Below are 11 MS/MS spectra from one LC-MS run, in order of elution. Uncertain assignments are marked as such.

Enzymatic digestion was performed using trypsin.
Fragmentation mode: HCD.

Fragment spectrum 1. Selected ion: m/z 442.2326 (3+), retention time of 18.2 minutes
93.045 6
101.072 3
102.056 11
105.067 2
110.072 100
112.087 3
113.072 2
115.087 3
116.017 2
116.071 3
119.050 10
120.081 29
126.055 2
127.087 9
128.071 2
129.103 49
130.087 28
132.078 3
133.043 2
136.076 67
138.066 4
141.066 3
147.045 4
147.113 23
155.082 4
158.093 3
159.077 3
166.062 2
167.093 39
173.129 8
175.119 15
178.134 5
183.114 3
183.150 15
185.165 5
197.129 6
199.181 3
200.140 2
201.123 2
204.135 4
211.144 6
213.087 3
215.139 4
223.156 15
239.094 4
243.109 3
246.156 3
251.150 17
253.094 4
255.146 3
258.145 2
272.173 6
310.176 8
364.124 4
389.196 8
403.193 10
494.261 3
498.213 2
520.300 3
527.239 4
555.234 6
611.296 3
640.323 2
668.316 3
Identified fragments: {"147.113": "y1", "310.176": "y2", "494.261": "y7(2+)", "251.150": "b2", "498.213": "b4", "611.296": "b5", "403.193": "b6(2+)", "129.103": "y1-H2O", "130.087": "y1-NH3", "223.156": "a2", "173.129": "int. LS-CO", "183.114": "int. LS-H2O", "183.150": "int. PI-CO", "201.123": "int. LS", "211.144": "int. PI", "555.234": "int. SC(+57.02)LH(+57.02)", "110.072": "Imm-H", "133.043": "Imm-C(cam)", "136.076": "Imm-Y"}
Peptide: HLSC(+57.02)LH(+57.02)PIYK
How sure: 0.70
Runners-up: another sequence or form, probability 0.30

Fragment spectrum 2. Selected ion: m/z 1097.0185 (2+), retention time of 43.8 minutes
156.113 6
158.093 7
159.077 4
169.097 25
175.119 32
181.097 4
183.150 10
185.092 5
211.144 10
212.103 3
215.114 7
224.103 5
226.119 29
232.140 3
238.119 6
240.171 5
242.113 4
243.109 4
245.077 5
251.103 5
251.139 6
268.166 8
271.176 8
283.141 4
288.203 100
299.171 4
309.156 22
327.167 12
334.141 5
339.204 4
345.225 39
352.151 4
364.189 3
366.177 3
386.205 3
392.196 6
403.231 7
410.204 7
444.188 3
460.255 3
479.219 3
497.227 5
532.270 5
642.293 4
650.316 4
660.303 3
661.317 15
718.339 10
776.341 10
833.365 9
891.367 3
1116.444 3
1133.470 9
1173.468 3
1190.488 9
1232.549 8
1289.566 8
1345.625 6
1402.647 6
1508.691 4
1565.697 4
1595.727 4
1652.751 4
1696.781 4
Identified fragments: {"175.119": "y1", "288.203": "y2", "403.231": "y3", "532.270": "y4", "661.317": "y5", "776.341": "y6", "891.367": "y7", "1133.470": "y9", "1232.549": "y10", "1345.625": "y11", "1508.691": "y12", "1595.727": "y13", "1696.781": "y14", "268.166": "b2", "339.204": "b3", "158.093": "y1-NH3", "271.176": "y2-NH3", "386.205": "y3-NH3", "1116.444": "y9-NH3", "240.171": "a2", "159.077": "int. GT", "169.097": "int. PA", "215.114": "int. NQ-CO", "226.119": "int. PAG", "243.109": "int. NQ", "245.077": "int. DE", "251.103": "int. SY", "327.167": "int. PAGT", "334.141": "int. TSY-H2O", "352.151": "int. TSY", "364.189": "int. SYL"}
Peptide: (+57.02)-IPAGTTSYLVNQDDEEDLR
How sure: 0.35
Runners-up: (+57.02)-LPAGTTSYLVNQDDEEDLR, probability 0.35; another sequence or form, probability 0.30
The I/L forms fit the peaks equally well.

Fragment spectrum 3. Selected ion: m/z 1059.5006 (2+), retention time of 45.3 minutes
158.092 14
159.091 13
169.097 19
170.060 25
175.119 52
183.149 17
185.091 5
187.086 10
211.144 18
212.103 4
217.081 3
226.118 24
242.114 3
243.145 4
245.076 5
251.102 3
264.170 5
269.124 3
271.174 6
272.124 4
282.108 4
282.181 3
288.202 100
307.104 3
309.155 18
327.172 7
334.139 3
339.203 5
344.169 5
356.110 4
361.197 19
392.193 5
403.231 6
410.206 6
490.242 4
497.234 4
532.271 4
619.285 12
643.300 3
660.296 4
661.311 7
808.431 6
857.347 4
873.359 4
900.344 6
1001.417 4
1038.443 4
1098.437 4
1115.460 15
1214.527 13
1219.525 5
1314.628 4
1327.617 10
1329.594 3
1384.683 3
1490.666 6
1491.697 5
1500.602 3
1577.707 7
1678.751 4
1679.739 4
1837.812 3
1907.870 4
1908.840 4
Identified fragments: {"175.119": "y1", "288.202": "y2", "403.231": "y3", "532.271": "y4", "661.311": "y5", "873.359": "y7", "1001.417": "y8", "1115.460": "y9", "1214.527": "y10", "1327.617": "y11", "1490.666": "y12", "1577.707": "y13", "1678.751": "y14", "1907.870": "y17", "211.144": "b2", "282.181": "b3", "339.203": "b4", "158.092": "y1-NH3", "271.174": "y2-NH3", "643.300": "y5-H2O", "1098.437": "y9-NH3", "264.170": "b3-H2O", "183.149": "a2", "169.097": "int. PA", "217.081": "int. DE-CO", "226.118": "int. PAG", "245.076": "int. DE", "251.102": "int. SY"}
Peptide: IPAGTTSYLVNQD(-18.01)DEEDLR
How sure: 0.30
Runners-up: IPAGTTSYLVNQDD(-18.01)EEDLR, probability 0.30; LPAGTTSYLVNQDD(-18.01)EEDLR, probability 0.30; another sequence or form, probability 0.10

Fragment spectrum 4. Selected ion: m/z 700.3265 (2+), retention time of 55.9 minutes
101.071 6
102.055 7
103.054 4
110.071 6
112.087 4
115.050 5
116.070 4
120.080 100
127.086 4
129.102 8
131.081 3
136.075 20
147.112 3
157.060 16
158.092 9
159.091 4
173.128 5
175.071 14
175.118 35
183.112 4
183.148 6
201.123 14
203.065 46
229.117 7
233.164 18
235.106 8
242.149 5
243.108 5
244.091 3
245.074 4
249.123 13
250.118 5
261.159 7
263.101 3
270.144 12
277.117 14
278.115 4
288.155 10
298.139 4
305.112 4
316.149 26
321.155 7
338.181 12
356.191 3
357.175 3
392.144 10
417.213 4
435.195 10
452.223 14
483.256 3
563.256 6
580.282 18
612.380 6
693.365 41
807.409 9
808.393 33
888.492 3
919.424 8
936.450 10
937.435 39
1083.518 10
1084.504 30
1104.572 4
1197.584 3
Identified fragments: {"175.118": "y1", "338.181": "y2", "452.223": "y3", "580.282": "y4", "693.365": "y5", "808.393": "y6", "937.435": "y7", "1084.504": "y8", "1197.584": "y9", "203.065": "b2", "316.149": "b3", "158.092": "y1-NH3", "321.155": "y2-NH3", "435.195": "y3-NH3", "563.256": "y4-NH3", "919.424": "y7-H2O", "298.139": "b3-H2O", "175.071": "a2", "288.155": "a3", "201.123": "int. DL-CO", "229.117": "int. DL", "233.164": "int. LF-CO", "242.149": "int. LQ", "243.108": "int. QN", "245.074": "int. EN(+0.98)", "249.123": "int. FE-CO", "261.159": "int. LF", "277.117": "int. FE", "356.191": "int. LQN", "357.175": "int. N(+0.98)LQ", "392.144": "int. FEN(+0.98)", "101.071": "Imm-Q", "102.055": "Imm-E", "112.087": "Imm-R-NH3", "120.080": "Imm-F", "136.075": "Imm-Y"}
Peptide: SDLFEN(+0.98)LQNYR
How sure: 0.99
Modified residues: deamidation on N6
Calculated mass: 1398.6416 Da

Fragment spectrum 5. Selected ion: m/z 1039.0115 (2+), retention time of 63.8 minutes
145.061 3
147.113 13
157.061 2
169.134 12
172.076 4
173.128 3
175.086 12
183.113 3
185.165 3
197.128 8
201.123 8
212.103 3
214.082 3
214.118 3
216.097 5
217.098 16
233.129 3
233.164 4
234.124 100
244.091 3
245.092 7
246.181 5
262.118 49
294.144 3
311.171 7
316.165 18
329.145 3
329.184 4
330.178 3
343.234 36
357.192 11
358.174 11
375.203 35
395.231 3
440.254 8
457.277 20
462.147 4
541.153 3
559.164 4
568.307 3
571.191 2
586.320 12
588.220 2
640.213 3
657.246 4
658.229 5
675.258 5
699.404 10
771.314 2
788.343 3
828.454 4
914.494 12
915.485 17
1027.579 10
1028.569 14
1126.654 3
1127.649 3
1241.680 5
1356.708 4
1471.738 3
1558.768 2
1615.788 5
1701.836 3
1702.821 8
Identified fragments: {"147.113": "y1", "246.181": "y2", "343.234": "y3", "457.277": "y4", "586.320": "y5", "699.404": "y6", "828.454": "y7", "915.485": "y8", "1028.569": "y9", "1127.649": "y10", "1241.680": "y11", "1356.708": "y12", "1471.738": "y13", "1558.768": "y14", "1615.788": "y15", "1702.821": "y16", "262.118": "b2", "375.203": "b3", "440.254": "y4-NH3", "568.307": "y5-H2O", "245.092": "b2-NH3", "357.192": "b3-H2O", "358.174": "b3-NH3", "234.124": "a2", "145.061": "int. SG", "169.134": "int. PV-CO", "173.128": "int. LS-CO", "183.113": "int. LS-H2O", "197.128": "int. PV", "201.123": "int. LS", "212.103": "int. NP", "214.118": "int. NV", "311.171": "int. NPV", "329.145": "int. DNV"}
Peptide: NFLSGSDDNVISQ(+0.98)IENPVK
How sure: 0.75
Runners-up: NFLSGSDDN(+0.98)VISQIENPVK, probability 0.25
Positional isomers that this scan does not fully resolve.

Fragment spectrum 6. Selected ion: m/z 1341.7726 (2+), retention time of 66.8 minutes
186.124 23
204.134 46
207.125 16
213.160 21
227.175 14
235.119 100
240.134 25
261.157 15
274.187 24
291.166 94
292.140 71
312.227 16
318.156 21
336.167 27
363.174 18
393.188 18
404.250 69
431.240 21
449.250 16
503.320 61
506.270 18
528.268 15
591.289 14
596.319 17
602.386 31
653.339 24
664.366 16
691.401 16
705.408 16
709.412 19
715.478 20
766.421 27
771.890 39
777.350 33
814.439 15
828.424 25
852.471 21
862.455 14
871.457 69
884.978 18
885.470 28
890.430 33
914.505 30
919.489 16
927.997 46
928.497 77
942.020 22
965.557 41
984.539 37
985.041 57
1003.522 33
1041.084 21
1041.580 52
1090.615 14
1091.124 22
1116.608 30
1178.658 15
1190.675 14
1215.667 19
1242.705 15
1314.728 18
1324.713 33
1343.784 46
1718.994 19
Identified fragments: {"204.134": "y2", "291.166": "y3", "404.250": "y4", "503.320": "y5", "602.386": "y6", "715.478": "y7", "705.408": "b6", "852.471": "b7", "965.557": "b8", "1190.675": "b10", "871.457": "b15(2+)", "927.997": "b16(2+)", "984.539": "b17(2+)", "1041.084": "b18(2+)", "1090.615": "b19(2+)", "186.124": "y2-H2O", "240.134": "b2-NH3", "862.455": "b15-H2O(2+)", "919.489": "b16-NH3(2+)", "312.227": "int. LVV", "318.156": "int. PHT-H2O", "336.167": "int. PHT", "449.250": "int. PHTI", "591.289": "int. PQHID", "596.319": "int. PHTIF", "928.497": "b16(2+) isotope", "985.041": "b17(2+) isotope", "1041.580": "b18(2+) isotope", "1091.124": "b19(2+) isotope"}
Peptide: AK(+57.02)PHTIFLPQHIDADLILVVLSGK
How sure: 0.50
Runners-up: AKPH(+57.02)TIFLPQHIDADLILVVLSGK, probability 0.25; another sequence or form, probability 0.25
Positional isomers that this scan does not fully resolve.

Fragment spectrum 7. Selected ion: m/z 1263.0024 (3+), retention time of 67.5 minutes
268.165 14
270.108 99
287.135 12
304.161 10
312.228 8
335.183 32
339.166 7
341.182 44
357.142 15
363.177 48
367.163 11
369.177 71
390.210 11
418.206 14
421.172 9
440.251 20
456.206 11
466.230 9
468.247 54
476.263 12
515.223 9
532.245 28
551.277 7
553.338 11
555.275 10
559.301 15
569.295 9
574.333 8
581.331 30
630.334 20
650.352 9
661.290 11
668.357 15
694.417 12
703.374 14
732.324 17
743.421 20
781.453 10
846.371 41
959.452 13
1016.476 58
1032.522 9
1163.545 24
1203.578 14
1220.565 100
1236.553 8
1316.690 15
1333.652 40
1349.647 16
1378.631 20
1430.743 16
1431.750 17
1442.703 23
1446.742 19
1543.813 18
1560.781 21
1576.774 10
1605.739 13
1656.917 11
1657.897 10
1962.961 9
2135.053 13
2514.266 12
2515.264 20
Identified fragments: {"304.161": "y2", "418.206": "y3", "532.245": "y4", "661.290": "y5", "732.324": "y6", "846.371": "y7", "959.452": "y8", "1016.476": "y9", "1657.897": "y32(2+)", "569.295": "b6", "287.135": "y2-NH3", "515.223": "y4-NH3", "551.277": "b6-H2O"}
Peptide: LSPGDVFVIPAGHPVAINASSDLNLIGLGINAENNER isolated at M+3
How sure: 0.80
Runners-up: another sequence or form, probability 0.20

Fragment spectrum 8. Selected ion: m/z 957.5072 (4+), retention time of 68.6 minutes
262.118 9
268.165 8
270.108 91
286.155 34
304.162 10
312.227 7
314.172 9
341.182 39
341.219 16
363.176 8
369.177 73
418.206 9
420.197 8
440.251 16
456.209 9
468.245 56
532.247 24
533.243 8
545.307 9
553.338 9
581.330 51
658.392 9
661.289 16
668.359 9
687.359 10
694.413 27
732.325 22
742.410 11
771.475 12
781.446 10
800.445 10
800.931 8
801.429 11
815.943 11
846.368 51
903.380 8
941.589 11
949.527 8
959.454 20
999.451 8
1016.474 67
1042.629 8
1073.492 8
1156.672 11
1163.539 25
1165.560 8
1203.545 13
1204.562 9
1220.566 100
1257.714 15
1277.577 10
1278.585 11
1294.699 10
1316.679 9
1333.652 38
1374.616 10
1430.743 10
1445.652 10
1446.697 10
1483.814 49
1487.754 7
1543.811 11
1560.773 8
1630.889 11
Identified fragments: none
Peptide: no peptide assigned

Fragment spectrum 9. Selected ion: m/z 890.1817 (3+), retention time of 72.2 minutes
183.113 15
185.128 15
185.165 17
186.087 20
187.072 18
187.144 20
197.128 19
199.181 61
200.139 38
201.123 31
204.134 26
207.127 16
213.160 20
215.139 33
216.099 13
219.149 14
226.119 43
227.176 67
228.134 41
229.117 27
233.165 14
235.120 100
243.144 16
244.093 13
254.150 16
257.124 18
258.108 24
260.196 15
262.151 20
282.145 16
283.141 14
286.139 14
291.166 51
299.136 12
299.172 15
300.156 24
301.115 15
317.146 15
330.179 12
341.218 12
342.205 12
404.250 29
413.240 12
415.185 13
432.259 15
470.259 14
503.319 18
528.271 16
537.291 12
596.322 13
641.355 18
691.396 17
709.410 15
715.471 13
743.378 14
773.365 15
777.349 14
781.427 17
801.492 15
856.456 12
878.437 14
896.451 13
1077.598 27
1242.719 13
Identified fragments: {"204.134": "y2", "291.166": "y3", "404.250": "y4", "503.319": "y5", "715.471": "y7", "1242.719": "y12", "243.144": "b2", "226.119": "b2-NH3"}
Peptide: AK(+43.01)PHTIFLPQHIDADLILVVLSGK
How sure: 0.20
Runners-up: (+43.01)-AKPHTIFLPQHIDADLILVVLSGK, probability 0.10; another sequence or form, probability 0.70
Positional isomers that this scan does not fully resolve.

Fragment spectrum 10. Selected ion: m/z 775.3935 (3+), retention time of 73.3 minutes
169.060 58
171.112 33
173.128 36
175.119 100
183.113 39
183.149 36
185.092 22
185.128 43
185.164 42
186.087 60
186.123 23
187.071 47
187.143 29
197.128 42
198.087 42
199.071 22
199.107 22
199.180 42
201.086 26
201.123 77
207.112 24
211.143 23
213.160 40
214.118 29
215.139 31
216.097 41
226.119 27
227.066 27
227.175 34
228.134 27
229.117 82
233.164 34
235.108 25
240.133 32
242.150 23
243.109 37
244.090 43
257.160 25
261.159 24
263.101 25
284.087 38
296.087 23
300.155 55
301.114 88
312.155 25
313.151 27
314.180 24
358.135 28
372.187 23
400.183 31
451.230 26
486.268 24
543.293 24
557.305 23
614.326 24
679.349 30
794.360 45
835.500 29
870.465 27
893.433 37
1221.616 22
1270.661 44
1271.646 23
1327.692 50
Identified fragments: {"543.293": "y4", "614.326": "y5", "1270.661": "y11", "1327.692": "y12", "870.465": "y16(2+)", "186.087": "b2", "301.114": "b3", "169.060": "b2-NH3", "284.087": "b3-NH3"}
Peptide: GQDAGGVLDAIGETIAEIAH(+57.02)TTK
How sure: 0.10
Runners-up: GQDAGGVLDAIGE(+57.02)TIAEIAHTTK, probability 0.10; GQDAGGVLDAIGETIAE(+57.02)IAHTTK, probability 0.05; GQDAGGVLD(+57.02)AIGETIAEIAHTTK, probability 0.05; another sequence or form, probability 0.70
Positional isomers that this scan does not fully resolve.

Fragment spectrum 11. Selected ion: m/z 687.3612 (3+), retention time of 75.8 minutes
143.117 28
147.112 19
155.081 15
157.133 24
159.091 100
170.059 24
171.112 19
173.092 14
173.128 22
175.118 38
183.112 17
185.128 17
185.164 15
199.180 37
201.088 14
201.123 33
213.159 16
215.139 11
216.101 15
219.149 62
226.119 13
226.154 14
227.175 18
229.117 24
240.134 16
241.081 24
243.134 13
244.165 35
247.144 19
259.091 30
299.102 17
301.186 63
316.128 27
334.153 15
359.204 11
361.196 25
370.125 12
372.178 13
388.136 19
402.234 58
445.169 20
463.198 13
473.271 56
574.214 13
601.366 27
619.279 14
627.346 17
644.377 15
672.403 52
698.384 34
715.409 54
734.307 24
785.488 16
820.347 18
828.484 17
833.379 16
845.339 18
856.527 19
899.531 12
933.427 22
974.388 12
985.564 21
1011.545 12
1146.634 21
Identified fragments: none
Peptide: unknown